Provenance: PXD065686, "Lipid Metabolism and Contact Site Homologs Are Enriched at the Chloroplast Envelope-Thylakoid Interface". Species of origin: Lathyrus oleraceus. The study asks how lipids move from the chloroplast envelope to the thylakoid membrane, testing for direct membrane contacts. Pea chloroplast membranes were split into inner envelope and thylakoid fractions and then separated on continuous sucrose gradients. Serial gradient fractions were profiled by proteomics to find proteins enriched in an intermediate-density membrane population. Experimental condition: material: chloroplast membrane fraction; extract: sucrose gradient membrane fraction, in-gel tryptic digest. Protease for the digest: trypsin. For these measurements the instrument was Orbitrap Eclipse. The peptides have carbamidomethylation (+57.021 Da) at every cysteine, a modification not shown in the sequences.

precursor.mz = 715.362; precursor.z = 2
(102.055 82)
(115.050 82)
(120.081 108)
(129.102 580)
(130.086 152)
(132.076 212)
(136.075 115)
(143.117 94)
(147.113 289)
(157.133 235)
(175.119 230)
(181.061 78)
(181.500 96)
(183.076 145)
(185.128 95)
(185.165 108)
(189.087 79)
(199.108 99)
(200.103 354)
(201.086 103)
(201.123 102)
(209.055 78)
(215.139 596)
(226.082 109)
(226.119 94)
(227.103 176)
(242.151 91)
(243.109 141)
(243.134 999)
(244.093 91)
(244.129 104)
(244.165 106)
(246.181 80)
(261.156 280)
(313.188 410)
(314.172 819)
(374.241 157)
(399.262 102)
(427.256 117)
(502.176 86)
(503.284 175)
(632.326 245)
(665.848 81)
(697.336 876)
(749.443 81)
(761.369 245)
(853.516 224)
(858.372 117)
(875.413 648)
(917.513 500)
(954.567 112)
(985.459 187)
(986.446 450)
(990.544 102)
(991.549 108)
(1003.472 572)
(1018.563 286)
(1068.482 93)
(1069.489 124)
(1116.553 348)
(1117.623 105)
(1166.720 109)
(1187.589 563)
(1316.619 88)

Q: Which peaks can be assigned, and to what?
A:
  102.06 imm. E
  129.10 y1-H2O
  130.09 y1-NH3
  147.11 y1
  157.13 internal AL-CO
  183.08 internal EA-H2O
  185.13 internal AL
  201.09 internal EA
  215.14 a2
  226.08 internal NE-H2O
  242.15 internal LQ
  243.11 internal QN
  243.13 b2
  244.09 internal NE
  244.13 y2-NH3
  261.16 y2
  313.19 internal ALQ
  314.17 b3
  374.24 y3
  399.26 a4
  427.26 b4
  502.18 internal NEEE
  503.28 y4
  632.33 y5
  761.37 y6
  875.41 y7
  985.46 y8-H2O
  986.45 y8-NH3
  1003.47 y8
  1116.55 y9
  1187.59 y10

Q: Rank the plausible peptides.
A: LEALQNEEELNK
Confidence: high

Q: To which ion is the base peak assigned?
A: The peak at m/z 243.134 is b2: the first 2 residues (LE), charge 1+.